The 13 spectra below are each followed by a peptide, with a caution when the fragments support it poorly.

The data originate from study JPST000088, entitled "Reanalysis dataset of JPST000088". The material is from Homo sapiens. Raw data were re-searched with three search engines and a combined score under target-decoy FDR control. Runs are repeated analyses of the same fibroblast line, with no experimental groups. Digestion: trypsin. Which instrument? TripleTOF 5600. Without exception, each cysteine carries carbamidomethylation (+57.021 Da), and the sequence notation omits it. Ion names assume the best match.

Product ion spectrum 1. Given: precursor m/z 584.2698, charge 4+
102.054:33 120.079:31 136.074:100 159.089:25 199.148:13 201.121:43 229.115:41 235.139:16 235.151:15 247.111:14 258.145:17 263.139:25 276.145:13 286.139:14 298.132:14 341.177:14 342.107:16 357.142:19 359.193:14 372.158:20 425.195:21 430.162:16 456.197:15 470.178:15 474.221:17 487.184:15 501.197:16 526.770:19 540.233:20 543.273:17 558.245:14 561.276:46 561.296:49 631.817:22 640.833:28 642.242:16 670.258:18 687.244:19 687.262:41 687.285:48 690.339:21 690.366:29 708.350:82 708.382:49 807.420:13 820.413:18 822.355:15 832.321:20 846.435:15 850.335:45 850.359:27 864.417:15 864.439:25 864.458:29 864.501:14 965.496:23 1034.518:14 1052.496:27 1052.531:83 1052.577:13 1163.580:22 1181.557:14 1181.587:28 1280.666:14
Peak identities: none made
Proposed sequence: no reliable match
Neutral mass: 2333.050 Da

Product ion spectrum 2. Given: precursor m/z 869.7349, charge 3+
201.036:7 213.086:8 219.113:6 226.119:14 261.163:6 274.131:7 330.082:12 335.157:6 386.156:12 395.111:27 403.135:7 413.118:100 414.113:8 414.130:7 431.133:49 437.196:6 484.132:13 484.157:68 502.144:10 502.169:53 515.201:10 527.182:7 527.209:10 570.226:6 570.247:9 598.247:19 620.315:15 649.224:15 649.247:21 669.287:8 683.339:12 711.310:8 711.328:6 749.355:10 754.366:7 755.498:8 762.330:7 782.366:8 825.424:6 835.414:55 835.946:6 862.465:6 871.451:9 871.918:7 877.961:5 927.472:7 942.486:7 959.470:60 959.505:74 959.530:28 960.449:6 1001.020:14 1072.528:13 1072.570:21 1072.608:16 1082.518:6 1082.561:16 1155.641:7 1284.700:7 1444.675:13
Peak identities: none made
Proposed sequence: no confident match
Neutral mass: 2606.183 Da

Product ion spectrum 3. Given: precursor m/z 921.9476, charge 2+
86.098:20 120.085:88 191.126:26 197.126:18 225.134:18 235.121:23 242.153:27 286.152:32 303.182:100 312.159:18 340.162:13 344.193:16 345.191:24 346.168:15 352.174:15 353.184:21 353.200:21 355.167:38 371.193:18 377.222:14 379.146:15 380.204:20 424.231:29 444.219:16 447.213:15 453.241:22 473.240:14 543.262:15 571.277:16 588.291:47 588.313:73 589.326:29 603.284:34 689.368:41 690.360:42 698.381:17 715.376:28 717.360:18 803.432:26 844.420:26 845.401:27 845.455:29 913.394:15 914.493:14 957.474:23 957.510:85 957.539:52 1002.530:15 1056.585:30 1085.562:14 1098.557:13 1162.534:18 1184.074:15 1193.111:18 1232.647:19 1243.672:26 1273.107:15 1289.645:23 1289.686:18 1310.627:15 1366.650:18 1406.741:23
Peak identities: none made
Proposed sequence: unknown
Neutral mass: 1841.881 Da

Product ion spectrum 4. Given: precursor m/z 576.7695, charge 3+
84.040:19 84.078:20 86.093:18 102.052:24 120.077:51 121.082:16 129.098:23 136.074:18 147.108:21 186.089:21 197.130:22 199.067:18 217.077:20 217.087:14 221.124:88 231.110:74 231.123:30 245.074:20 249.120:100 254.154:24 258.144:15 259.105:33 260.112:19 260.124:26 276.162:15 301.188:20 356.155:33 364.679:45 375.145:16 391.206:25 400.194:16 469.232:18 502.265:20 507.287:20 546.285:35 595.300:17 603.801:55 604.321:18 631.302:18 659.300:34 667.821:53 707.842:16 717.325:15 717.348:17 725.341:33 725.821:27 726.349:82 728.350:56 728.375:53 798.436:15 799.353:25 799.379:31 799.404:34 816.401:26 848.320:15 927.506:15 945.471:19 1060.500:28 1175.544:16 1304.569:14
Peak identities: none made
Proposed sequence: no peptide assigned
Neutral mass: 1727.287 Da

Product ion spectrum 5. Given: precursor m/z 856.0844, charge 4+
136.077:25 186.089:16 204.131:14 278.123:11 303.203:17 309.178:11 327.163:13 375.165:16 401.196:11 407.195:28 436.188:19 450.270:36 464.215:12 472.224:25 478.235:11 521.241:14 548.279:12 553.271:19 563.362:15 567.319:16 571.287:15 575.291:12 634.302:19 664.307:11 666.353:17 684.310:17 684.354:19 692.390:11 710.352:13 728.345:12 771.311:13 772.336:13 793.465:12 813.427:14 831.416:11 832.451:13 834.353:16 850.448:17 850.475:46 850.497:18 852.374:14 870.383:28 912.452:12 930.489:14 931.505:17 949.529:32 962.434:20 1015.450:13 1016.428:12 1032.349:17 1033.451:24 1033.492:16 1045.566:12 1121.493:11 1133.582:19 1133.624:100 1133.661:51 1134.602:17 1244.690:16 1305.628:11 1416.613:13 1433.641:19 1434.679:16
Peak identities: none made
Proposed sequence: no peptide assigned
Neutral mass: 3420.308 Da

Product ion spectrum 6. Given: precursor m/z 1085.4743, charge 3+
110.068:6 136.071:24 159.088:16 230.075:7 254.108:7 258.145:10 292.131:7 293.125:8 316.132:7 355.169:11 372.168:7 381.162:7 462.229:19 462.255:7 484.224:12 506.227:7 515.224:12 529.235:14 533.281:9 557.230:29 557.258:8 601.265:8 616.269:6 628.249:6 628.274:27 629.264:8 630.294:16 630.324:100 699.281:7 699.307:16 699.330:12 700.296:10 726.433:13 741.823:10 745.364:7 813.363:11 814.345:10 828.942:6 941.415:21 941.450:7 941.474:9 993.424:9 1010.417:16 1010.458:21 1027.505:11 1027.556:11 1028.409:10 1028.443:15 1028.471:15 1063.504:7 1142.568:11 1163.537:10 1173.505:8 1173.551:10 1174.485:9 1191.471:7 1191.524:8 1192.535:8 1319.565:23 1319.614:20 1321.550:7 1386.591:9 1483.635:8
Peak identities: none made
Proposed sequence: unassigned
Neutral mass: 3253.401 Da

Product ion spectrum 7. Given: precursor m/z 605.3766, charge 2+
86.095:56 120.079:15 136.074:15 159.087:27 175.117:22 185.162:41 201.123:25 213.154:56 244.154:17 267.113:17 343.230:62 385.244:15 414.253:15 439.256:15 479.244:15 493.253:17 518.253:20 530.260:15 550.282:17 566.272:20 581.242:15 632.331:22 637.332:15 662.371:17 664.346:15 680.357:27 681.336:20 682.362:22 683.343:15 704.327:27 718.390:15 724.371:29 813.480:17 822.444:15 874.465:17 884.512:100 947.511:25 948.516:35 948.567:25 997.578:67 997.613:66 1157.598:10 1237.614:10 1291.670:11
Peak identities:
884.512: y8
997.578: y9
343.230: y3
86.095: L/I immonium
185.162: a2
813.480: y7
439.256: internal LEPV
Proposed sequence: LVLADLLEPVK
Confidence: low, 55%
Neutral mass: 1208.739 Da

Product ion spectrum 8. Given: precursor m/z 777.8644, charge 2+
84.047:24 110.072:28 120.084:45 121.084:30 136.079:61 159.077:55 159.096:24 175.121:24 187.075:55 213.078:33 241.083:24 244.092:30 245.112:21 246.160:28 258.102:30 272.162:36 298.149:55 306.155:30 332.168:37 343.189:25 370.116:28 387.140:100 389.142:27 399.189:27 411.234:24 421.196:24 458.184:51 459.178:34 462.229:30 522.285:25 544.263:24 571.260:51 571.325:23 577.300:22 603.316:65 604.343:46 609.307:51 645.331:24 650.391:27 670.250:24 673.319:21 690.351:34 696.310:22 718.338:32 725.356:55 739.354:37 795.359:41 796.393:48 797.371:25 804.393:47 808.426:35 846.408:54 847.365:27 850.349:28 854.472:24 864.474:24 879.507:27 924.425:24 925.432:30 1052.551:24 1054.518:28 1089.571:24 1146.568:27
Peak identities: none made
Proposed sequence: unassigned
Neutral mass: 1553.714 Da

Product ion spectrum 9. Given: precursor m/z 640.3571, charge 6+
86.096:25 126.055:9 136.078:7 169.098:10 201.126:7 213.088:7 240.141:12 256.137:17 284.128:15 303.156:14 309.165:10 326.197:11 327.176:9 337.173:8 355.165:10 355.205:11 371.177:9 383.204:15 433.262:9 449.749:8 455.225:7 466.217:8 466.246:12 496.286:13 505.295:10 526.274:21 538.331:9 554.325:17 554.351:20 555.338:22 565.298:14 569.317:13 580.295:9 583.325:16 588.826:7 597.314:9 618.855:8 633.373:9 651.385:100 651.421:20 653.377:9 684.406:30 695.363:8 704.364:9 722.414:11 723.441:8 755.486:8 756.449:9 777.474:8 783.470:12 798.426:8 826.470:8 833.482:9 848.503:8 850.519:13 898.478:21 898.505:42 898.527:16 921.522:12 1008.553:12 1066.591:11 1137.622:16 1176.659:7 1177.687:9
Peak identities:
651.385: y7
86.096: L/I immonium
898.478: b8
554.325: y6
1137.622: b11
284.128: internal DPA
569.317: b11++
783.470: b7
1008.553: y11
921.522: y10
1066.591: b10
722.414: y8
326.197: y7++
355.165: internal DPAA
704.364: b14-NH3++
433.262: b3
449.749: b8++
618.855: b12++
455.225: internal PASAQ
588.826: y13++
1176.659: y13
201.126: y2-NH3
136.078: Y immonium
Proposed sequence: YRLPPGVDPAAVTSALSPEGVLSIQAAPASAQAPPPAAAK
Confidence: low, 60%
Neutral mass: 3836.099 Da

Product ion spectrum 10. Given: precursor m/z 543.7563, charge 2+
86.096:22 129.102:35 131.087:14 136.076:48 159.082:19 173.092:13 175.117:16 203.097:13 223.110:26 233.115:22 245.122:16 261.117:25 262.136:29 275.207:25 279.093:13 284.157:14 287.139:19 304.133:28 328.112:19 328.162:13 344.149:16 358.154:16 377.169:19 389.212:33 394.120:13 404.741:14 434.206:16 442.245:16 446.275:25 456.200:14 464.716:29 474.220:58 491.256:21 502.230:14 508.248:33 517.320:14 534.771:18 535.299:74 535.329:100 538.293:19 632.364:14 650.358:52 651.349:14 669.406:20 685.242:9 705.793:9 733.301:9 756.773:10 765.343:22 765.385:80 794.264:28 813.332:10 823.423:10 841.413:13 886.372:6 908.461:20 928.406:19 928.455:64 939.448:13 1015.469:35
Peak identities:
535.329: y4
765.385: y6
928.455: y7
650.358: y5
136.076: Y immonium
1015.469: y8
129.102: y1-H2O
508.248: y8++
464.716: y7++
304.133: b3-H2O
275.207: y2
517.320: y4-H2O
Proposed sequence: ASYDDPYKK
Confidence: high, 95%
Precursor mass error: -4.5 ppm
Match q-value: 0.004
Neutral mass: 1085.498 Da

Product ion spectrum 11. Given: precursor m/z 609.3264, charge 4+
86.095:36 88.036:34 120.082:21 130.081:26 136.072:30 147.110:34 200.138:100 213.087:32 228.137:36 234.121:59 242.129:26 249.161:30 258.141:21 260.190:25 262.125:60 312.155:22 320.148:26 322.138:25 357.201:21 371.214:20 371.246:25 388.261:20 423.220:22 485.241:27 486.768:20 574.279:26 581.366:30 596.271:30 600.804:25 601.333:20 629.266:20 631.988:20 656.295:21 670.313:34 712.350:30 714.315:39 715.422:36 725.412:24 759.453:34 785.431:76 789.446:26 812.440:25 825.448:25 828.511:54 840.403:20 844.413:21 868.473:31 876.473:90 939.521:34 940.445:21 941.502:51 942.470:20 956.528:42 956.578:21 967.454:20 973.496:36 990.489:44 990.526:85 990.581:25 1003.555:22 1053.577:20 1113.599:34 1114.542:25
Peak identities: none made
Proposed sequence: unassigned
Neutral mass: 2433.276 Da

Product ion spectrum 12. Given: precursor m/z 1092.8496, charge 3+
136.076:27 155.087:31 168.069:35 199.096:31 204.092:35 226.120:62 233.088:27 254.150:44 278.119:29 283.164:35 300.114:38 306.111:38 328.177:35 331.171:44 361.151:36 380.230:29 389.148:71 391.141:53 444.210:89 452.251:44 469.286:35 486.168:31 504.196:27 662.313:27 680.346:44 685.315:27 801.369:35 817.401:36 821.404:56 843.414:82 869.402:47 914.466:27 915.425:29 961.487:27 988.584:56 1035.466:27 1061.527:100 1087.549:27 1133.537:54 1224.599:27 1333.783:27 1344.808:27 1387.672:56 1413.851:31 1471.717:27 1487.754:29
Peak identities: none made
Proposed sequence: no confident match
Neutral mass: 3275.527 Da

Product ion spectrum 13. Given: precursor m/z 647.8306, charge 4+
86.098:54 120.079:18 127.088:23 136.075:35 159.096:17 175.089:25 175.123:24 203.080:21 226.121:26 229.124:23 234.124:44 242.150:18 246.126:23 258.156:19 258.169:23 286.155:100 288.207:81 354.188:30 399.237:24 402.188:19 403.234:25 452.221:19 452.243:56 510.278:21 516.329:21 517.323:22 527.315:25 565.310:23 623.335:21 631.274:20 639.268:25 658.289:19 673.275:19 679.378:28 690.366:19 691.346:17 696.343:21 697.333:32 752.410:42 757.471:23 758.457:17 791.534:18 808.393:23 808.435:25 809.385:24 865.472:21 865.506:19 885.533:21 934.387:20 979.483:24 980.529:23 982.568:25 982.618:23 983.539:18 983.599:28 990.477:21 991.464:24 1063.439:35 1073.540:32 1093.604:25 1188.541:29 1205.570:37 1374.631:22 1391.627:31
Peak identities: none made
Proposed sequence: none found
Neutral mass: 2587.293 Da